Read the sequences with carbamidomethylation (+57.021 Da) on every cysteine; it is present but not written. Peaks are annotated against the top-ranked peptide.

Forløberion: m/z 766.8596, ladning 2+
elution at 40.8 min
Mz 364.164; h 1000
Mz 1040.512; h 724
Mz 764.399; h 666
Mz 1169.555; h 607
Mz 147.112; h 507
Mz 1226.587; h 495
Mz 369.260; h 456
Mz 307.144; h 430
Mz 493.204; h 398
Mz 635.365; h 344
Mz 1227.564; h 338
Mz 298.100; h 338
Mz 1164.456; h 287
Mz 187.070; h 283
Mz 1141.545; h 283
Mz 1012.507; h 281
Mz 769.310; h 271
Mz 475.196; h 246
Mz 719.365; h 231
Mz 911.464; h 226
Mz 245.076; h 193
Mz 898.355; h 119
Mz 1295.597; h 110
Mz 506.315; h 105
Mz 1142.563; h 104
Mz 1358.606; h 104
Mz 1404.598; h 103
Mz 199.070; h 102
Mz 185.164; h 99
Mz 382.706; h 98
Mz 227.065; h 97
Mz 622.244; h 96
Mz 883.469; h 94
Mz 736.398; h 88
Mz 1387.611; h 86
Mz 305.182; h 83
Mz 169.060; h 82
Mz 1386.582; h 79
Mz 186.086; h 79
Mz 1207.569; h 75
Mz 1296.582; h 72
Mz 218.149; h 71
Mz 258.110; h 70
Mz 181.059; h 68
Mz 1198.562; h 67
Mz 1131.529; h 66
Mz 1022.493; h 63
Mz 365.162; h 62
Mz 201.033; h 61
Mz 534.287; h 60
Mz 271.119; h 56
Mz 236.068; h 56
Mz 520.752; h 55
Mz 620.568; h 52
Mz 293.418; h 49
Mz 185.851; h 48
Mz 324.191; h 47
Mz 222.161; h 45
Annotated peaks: [(147.112, "y1 +K"), (307.144, "y2 +C"), (364.164, "y3 +G"), (493.204, "y4 +E"), (622.244, "y5 +E"), (769.310, "y6 +F"), (898.355, "y7 +E"), (1164.456, "y9 +HE"), (369.260, "b3 +VLR"), (506.315, "b4 +H"), (635.365, "b5 +E"), (764.399, "b6 +E"), (382.706, "b6++"), (911.464, "b7 +F"), (1040.512, "b8 +E"), (520.752, "b8++"), (1169.555, "b9 +E"), (1226.587, "b10 +G"), (475.196, "y4-H2O"), (1022.493, "b8-H2O"), (185.164, "a2"), (883.469, "a7"), (169.060, "internal EG-H2O"), (187.070, "internal EG")]
Peptide: VLRHEEFEEGCK (0.99)
Formula: C65H101N19O22S | Precursor mass error: -2.8 ppm | Matched intensity: 68% | Cleavages seen: 9 of 11 | Precursor neutral mass: 1531.705 Da | Order not fixed by the main ion series: V1-R3

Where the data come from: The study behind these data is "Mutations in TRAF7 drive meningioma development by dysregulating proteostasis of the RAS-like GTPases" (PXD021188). Sample organism: Homo sapiens. Conditions of this sample: material: primary meningeal cells; extract: tryptic digest, total proteome. The protease here was trypsin. The instrument was Q Exactive HF.